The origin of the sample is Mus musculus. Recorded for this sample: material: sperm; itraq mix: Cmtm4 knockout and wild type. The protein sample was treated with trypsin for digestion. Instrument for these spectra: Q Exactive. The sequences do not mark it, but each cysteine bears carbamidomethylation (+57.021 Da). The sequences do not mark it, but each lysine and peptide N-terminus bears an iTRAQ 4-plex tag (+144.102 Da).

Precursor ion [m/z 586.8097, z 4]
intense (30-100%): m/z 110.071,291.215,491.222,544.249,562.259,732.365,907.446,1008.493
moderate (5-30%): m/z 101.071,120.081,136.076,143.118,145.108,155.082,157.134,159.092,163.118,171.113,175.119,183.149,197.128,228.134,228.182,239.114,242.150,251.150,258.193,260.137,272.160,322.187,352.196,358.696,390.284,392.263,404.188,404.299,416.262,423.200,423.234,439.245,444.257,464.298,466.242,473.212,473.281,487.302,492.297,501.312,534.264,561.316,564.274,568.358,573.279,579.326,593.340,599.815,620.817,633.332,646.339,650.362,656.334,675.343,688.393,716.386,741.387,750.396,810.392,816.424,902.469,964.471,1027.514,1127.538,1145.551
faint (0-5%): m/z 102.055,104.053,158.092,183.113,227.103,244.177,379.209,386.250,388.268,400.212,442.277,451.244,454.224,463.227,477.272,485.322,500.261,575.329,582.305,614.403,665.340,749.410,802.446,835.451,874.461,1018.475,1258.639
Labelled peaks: 175.119 [y1 +R]; 416.262 [y3 +QI]; 487.302 [y4 +A]; 650.362 [y5 +Y]; 810.392 [y6 +C]; 907.446 [y7 +P]; 454.224 [y7^2]; 1008.493 [y8 +T]; 1145.551 [y9 +H]; 573.279 [y9^2]; 1258.639 [y10 +L]; 665.340 [y11^2 +A]; 750.396 [y13^2 +GI]; 835.451 [y15^2 +GL]; 260.137 [b1 +D]; 404.188 [b3 +SG]; 491.222 [b4 +S]; 562.259 [b5 +A]; 675.343 [b6 +L]; 732.365 [b7 +G]; 902.469 [b9 +LG]; 158.092 [y1-17]; 633.332 [y5-17]; 1127.538 [y9-18]; 564.274 [y9-18^2]; 620.817 [y10-18^2]; 656.334 [y11-18^2]; 741.387 [y13-18^2]; 473.212 [b4-18]; 544.249 [b5-18]; 463.227 [a4]; 534.264 [a5]; 582.305 [parent-18^4]; 143.118 [internal LG-28]; 171.113 [internal LG]; 228.134 [internal GLG]; 239.114 [internal HT]; 242.150 [internal QI]; 251.150 [internal LH]; 272.160 [internal SAL]; 322.187 [internal ALH]; 352.196 [internal LHT]; 423.234 [internal ALHT]; 101.071 [Imm-Q]; 110.071 [Imm-H]; 136.076 [Imm-Y]; 145.108 [whole tag]
Candidate: DSGSALGLGIALHTPCYAQIR
Estimated confidence: very strong, 99%
Chemical formula: C99[13C]3H166N29[15N]O31S | Calculated mass: 2343.2127 Da | Precursor mass error: -1.3 ppm | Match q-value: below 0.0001 | Protein: Glucose-6-phosphatase 3 (G6pc3, Q6NSQ9) | Location: 254-274 | Taxon: Mus musculus | Precursor neutral mass: 2343.210 Da